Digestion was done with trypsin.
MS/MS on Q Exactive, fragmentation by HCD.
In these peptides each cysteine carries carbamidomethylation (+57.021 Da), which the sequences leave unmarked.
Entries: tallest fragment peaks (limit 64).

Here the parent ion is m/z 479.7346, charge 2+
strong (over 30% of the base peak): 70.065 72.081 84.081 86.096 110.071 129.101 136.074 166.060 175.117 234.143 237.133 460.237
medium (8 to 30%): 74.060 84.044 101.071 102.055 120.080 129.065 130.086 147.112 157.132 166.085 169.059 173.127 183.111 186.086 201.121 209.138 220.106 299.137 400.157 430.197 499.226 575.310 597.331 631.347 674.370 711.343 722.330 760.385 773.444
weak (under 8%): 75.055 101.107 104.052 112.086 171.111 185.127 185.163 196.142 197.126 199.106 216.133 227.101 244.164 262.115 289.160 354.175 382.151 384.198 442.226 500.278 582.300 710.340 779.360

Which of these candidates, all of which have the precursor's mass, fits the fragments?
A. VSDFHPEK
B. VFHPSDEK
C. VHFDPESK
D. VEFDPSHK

Selected: C, VHFDPESK. Matched b and y ions stand at 2 for A, 3 for B, 8 for C and 2 for D.

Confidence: near certain, 99%
Peaks accounted for:
70.07  imm P
72.08  imm V
84.04  imm E-H2O
84.08  imm K-NH3
101.11  imm K
102.06  imm E
110.07  imm H
120.08  imm F
129.10  y(1)-H2O
130.09  y(1)-NH3
147.11  y(1)
199.11  internal PE-CO
209.14  a(2)
216.13  y(2)-H2O
227.10  internal PE
234.14  y(2)
237.13  b(2)
384.20  b(3)
400.16  internal HFD
430.20  y(7)²⁺
442.23  y(4)-H2O
460.24  y(4)
499.23  b(4)
722.33  y(6)